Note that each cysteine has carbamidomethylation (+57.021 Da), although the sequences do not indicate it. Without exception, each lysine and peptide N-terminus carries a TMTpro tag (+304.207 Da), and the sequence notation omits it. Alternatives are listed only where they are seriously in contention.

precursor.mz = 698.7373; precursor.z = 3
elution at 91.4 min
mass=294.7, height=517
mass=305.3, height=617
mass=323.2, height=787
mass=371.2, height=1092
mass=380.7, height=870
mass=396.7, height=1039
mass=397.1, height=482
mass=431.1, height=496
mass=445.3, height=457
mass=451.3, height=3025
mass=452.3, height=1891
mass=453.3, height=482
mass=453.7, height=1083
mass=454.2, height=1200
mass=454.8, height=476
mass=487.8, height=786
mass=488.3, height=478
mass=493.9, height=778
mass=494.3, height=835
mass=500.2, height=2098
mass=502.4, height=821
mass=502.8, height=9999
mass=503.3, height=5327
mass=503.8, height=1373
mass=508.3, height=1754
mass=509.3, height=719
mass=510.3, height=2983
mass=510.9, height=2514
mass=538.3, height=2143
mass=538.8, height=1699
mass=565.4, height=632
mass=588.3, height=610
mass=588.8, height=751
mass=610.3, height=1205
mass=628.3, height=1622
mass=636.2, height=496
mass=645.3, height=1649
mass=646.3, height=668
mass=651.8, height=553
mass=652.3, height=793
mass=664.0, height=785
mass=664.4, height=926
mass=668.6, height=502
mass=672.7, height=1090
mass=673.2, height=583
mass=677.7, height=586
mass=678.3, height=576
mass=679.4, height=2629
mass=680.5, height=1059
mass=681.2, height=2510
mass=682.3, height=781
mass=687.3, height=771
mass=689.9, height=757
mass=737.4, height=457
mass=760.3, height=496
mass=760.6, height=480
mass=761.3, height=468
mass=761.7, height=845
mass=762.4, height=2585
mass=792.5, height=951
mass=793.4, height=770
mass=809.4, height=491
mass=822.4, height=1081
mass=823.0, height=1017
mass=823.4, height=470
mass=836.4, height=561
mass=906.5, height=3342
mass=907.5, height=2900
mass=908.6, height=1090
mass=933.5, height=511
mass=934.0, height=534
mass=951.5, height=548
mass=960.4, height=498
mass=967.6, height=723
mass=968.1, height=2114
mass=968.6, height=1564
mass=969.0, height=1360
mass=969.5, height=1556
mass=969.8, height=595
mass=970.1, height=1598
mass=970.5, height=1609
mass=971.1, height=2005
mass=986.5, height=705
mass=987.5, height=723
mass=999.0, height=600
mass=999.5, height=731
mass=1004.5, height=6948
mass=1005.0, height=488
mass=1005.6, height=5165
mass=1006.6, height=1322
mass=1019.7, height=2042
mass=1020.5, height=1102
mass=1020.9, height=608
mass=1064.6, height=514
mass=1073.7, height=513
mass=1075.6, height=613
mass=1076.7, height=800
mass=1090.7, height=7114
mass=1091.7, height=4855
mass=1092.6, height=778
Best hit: FLNLNIAPFDGHK - secure, 99%
Chemical formula: C86[13C]14H154N20[15N]4O24; Theoretical neutral mass: 2093.1919 Da; Explained intensity: 43%; Bond coverage: 11 of 12; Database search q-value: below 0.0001; From protein: Epi-inositol hydrolase (KY5_2883c, A0A291Q849); Residues: 332-344; Protein's organism: Streptomyces formicae; Residues the ladder does not order: F1-L2
Ion assignments: 502.8 (y6++), 1090.7 (b7), 1004.5 (y6), 1091.7 (b7 13C), 906.5 (b5), 451.3 (y1), 510.3 (b6++), 907.5 (y5), 679.4 (b3), 538.3 (y7++), 1019.7 (b6), 645.3 (y3), 454.2 (y5++ or b5++), 1020.5 (b6 13C), 908.6 (y5 13C), 822.4 (b12++ or y12++), 680.5 (b3 13C), 792.5 (b4), 380.7 (y4++), 646.3 (y3 13C), 565.4 (b2), 1075.6 (y7), 588.3 (y2), 651.8 (y9++)

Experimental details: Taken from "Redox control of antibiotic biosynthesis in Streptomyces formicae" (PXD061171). Source species: Streptomyces formicae. Experimental condition: material: whole-cell biomass; medium: SFM agar; time: 5 days growth. Enzymatic digestion was performed using trypsin. The peptide ions were fragmented by CID; the mass spectrometer was Orbitrap Eclipse. Fragment tolerance: 0.5 m/z.